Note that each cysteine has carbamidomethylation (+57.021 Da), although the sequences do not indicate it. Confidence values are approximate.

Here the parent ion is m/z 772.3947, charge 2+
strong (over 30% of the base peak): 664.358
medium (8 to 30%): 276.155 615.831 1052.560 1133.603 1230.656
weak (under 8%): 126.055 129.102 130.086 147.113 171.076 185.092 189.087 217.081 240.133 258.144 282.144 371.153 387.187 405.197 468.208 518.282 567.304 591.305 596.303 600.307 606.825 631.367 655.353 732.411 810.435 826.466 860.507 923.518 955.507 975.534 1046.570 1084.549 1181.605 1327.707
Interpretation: TDPPSADKTLLEEK, very strong
Modifications: none
Elemental formula: C66H110N16O26
Error: -1.9 ppm
Matched intensity: 86%
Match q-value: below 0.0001
Species: Mus musculus
Fragment assignments:
- 129.10: y1-H2O
- 130.09: y1-NH3
- 147.11: y1
- 185.09: PS internal
- 189.09: a2
- 217.08: b2
- 258.14: y2-H2O
- 276.16: y2
- 282.14: PPS internal
- 371.15: PSAD internal
- 387.19: y3-H2O
- 405.20: y3
- 468.21: PPSAD internal
- 518.28: y4
- 567.30: y10(2+)
- 596.30: PPSADK internal
- 606.83: y11-H2O(2+)
- 615.83: y11(2+)
- 631.37: y5
- 655.35: y12-H2O(2+)
- 664.36: y12(2+)
- 732.41: y6
- 860.51: y7
- 975.53: y8
- 1046.57: y9
- 1133.60: y10
- 1230.66: y11
- 1327.71: y12

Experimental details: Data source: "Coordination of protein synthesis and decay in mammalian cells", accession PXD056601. The material is from Mus musculus. Digestion enzyme: trypsin. Setup: Orbitrap Exploris 480, HCD.